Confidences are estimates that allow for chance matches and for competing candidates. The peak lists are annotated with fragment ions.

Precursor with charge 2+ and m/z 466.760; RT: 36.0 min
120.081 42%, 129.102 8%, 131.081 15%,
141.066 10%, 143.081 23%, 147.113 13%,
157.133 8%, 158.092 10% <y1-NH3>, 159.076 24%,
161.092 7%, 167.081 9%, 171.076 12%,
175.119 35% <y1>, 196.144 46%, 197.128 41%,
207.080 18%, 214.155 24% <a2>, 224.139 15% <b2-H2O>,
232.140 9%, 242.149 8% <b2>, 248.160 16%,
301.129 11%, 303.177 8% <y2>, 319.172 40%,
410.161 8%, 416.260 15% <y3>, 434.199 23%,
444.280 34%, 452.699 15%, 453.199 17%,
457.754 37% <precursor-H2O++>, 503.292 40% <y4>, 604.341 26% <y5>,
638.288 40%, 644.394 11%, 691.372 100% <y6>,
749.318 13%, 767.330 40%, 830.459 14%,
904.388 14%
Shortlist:
- QLSTSLQR 99%
Chemical formula: C38H69N13O14; Backbone bonds with an ion: 6 of 7; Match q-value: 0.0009; Order taken from the database: Q1-L2

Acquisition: The sample analysed here came from Marchantia polymorpha. For digestion, trypsin was used. The mass spectrometer used was Orbitrap Exploris 480, with HCD as the fragmentation method.